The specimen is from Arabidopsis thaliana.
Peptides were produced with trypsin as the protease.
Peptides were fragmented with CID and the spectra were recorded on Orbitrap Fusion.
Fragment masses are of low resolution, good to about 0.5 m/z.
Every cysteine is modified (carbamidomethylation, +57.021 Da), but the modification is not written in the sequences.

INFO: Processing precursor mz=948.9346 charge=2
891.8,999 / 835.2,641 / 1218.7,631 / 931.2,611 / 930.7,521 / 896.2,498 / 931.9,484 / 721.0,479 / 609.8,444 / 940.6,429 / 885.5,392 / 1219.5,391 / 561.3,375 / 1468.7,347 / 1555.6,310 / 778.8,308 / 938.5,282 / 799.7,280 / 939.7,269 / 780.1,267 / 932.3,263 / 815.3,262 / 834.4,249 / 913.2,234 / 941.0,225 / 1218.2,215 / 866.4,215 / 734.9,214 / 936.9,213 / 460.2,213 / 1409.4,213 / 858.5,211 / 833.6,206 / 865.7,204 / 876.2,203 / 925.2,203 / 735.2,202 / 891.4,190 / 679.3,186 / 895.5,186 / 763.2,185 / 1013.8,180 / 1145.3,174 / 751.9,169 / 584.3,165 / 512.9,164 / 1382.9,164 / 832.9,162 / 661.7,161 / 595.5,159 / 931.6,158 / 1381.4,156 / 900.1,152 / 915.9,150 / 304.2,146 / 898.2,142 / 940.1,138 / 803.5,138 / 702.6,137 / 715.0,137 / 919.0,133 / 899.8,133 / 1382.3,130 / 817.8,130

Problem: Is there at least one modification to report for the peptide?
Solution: The answer is no.

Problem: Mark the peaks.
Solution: 561.3 (y4); 609.8 (y10++); 679.3 (b6); 734.9 (y12++); 763.2 (y6); 778.8 (y13++); 835.2 (y14++); 891.8 (y15++); 940.1 (p-H2O++); 1218.7 (y10); 1219.5 (y10 13C); 1381.4 (y11); 1382.3 (y11 13C); 1468.7 (y12); 1555.6 (y13)

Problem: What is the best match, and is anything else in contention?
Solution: NNISSYPQETSDREEK
Match confidence: very strong

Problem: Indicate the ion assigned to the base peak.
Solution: You are looking at y15++ at m/z 891.8, which corresponds to the last 15 residues (NISSYPQETSDREEK), charge 2+.